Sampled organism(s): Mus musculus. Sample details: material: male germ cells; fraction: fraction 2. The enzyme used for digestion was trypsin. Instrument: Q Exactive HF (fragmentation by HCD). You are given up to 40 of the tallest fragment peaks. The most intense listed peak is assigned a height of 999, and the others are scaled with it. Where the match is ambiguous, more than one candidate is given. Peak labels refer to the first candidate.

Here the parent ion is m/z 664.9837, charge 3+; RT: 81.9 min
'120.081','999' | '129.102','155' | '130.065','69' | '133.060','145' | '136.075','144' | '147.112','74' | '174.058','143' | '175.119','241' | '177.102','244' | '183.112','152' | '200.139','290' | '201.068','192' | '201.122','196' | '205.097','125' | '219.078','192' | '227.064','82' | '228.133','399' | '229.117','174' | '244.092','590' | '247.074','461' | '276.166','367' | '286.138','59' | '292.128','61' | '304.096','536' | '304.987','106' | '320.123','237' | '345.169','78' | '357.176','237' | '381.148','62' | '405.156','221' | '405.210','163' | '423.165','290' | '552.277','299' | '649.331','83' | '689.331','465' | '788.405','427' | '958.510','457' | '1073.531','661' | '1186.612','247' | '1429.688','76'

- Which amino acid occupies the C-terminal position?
  It is arginine (R).

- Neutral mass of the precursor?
  A neutral mass of 1991.929 Da follows from (m/z − 1.00728) × 3.

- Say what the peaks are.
  y1 +R 175.119
y2 +T 276.166
y3 +E 405.210
y4 +F 552.277
y5 +H 689.331
y5^2 345.169
y6 +V 788.405
y8 +GI 958.510
y9 +D 1073.531
y10 +I 1186.612
y12 +DQ 1429.688
b2 +MN[+0.9840] 247.074
b3 +G 304.096
y11-NH3^2 649.331
a2 219.078
int(GF-CO) 177.102
int(ID-CO) 201.122
int(GF) 205.097
int(ID) 229.117
int(DQ) 244.092
int(IDG) 286.138
int(N[+0.9840]GF) 320.123
int(IDQ) 357.176
Imm-F 120.081

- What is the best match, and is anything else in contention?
  #1 MN[+0.9840]GFIDQIDGIVHFETR - 95%

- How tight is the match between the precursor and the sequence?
  The deviation from the calculated m/z of 664.9876 is -5.9 ppm.

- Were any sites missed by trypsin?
  Missed cleavages: none.